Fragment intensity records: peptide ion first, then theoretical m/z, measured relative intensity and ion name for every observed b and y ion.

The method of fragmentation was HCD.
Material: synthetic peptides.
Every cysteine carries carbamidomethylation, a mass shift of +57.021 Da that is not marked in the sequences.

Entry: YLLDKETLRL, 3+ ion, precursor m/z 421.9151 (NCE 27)
    987.5833		1 [y8]
    874.4993		14 [y7]
    762.4033		1 [b6]
    759.4723		11 [y6]
    631.3774		24 [y5]
    550.8373		59 [y9^2+]
    502.3347		19 [y4]
    494.2953		100 [y8^2+]
    437.7533		34 [y7^2+]
    401.2871		4 [y3]
    380.2398		23 [y6^2+]
    288.2030		3 [y2]
    277.1547		11 [b2]
    132.1019		2 [y1]

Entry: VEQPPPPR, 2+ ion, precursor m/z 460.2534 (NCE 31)
    820.4312		2 [y7]
    691.3886		11 [y6]
    563.3300		100 [y5]
    466.2773		35 [y4]
    369.2245		16 [y3]
    357.1768		8 [b3]
    282.1686		27 [y5^2+]
    272.1717		3 [y2]
    233.6423		10 [y4^2+]
    229.1183		17 [b2]
    175.1190		2 [y1]

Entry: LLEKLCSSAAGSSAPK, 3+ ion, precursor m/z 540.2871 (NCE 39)
    1135.5413		11 [y12]
    1022.4572		18 [y11]
    1002.5289		1 [b9]
    862.4265		14 [y10]
    775.3945		10 [y9]
    753.3851		2 [y15^2+]
    696.8430		4 [y14^2+]
    688.3624		20 [y8]
    632.3217		9 [y13^2+]
    617.3253		40 [y7]
    597.3970		5 [b5]
    546.2882		44 [y6]
    489.2667		13 [y5]
    484.3130		8 [b4]
    402.2347		10 [y4]
    356.2180		4 [b3]
    315.2027		14 [y3]
    244.1656		100 [y2]
    227.1754		20 [b2]
    147.1128		16 [y1]

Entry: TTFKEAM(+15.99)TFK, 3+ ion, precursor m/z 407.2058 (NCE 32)
    870.4390		31 [y7]
    825.3811		4 [b7]
    742.3440		98 [y6]
    678.3457		100 [b6]
    613.3014		32 [y5]
    559.7812		8 [y9^2+]
    542.2643		14 [y4]
    509.2573		25 [y8^2+]
    478.2660		24 [b4]
    435.7231		53 [y7^2+]
    395.2289		36 [y3]
    350.1711		8 [b3]
    294.1812		44 [y2]
    203.1026		34 [b2]
    147.1128		63 [y1]

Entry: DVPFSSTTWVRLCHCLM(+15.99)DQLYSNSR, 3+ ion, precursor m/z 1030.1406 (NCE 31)
    1437.6597		52 [y23^2+]
    1389.1333		42 [y22^2+]
    1357.1140		26 [b22^2+]
    1315.5990		100 [y21^2+]
    1272.0830		40 [y20^2+]
    1242.5784		11 [y10]
    1228.5670		33 [y19^2+]
    1178.0432		33 [y18^2+]
    1129.4943		13 [y9]
    1127.5194		24 [y17^2+]
    1034.4797		21 [y16^2+]
    984.9455		15 [y15^2+]
    982.4589		21 [y8]
    867.4319		62 [y7]
    770.3376		16 [y12^2+]
    739.3734		16 [y6]
    626.2892		29 [y5]
    463.2259		18 [y4]
    459.2238		7 [b4]
    312.1554		21 [b3]
    262.1510		7 [y2]
    215.1026		26 [b2]
    175.1190		12 [y1]

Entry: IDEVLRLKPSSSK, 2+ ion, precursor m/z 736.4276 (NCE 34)
    1358.7638		9 [y12]
    1325.7423		4 [b12]
    1243.7368		7 [y11]
    1238.7103		6 [b11]
    1151.6783		3 [b10]
    1114.6942		6 [y10]
    1015.6259		10 [y9]
    967.5935		97 [b8]
    902.5418		6 [y8]
    839.4985		9 [b7]
    746.4407		6 [y7]
    726.4145		18 [b6]
    679.8856		18 [y12^2+]
    663.3748		7 [b12^2+]
    633.3566		9 [y6]
    622.3721		57 [y11^2+]
    619.8588		2 [b11^2+]
    576.3428		2 [b10^2+]
    570.3134		3 [b5]
    557.8508		12 [y10^2+]
    532.8268		6 [b9^2+]
    508.3166		2 [y9^2+]
    505.2617		100 [y5]
    457.2293		12 [b4]
    451.7745		1 [y8^2+]
    408.2089		11 [y4]
    358.1609		29 [b3]
    321.1768		24 [y3]
    234.1448		27 [y2]
    229.1183		31 [b2]
    147.1128		18 [y1]

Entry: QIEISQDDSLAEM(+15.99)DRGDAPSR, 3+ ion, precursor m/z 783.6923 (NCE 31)
    1054.4635		46 [y19^2+]
    989.9422		30 [y18^2+]
    933.4001		100 [y17^2+]
    902.9045		6 [b16^2+]
    889.8842		20 [y16^2+]
    825.8549		33 [y15^2+]
    768.3414		22 [y14^2+]
    758.3904		11 [y7]
    710.8279		28 [y13^2+]
    667.3119		4 [y12^2+]
    610.7698		11 [y11^2+]
    602.2892		5 [y6]
    575.2513		4 [y10^2+]
    510.7300		4 [y9^2+]
    484.2766		4 [b4]
    430.2408		67 [y4]
    379.6988		10 [y7^2+]
    371.1925		34 [b3]
    359.2037		8 [y3]
    242.1499		26 [b2]
    175.1190		13 [y1]

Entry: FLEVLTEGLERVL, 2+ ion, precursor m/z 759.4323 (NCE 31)
    1257.7048		47 [y11]
    1128.6624		37 [y10]
    1029.5939		88 [y9]
    916.5098		100 [y8]
    815.4622		39 [y7]
    686.4196		63 [y6]
    489.2708		31 [b4]
    390.2024		83 [b3]
    261.1598		92 [b2]
    132.1019		10 [y1]

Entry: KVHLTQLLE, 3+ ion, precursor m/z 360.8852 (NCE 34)
    820.5040		11 [b7]
    707.4199		21 [b6]
    467.2976		7 [b8^2+]
    410.7556		63 [b7^2+]
    354.2136		42 [b6^2+]
    261.1445		5 [y2]
    148.0604		100 [y1]

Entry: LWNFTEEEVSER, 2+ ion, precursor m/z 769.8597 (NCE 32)
    1425.6281		4 [y11]
    1239.5488		100 [y10]
    1125.5059		47 [y9]
    978.4374		64 [y8]
    877.3898		32 [y7]
    748.3472		24 [y6]
    619.3046		14 [y5]
    561.2820		3 [b4]
    490.2620		11 [y4]
    414.2136		17 [b3]
    391.1936		13 [y3]
    304.1616		2 [y2]
    300.1707		44 [b2]
    175.1190		12 [y1]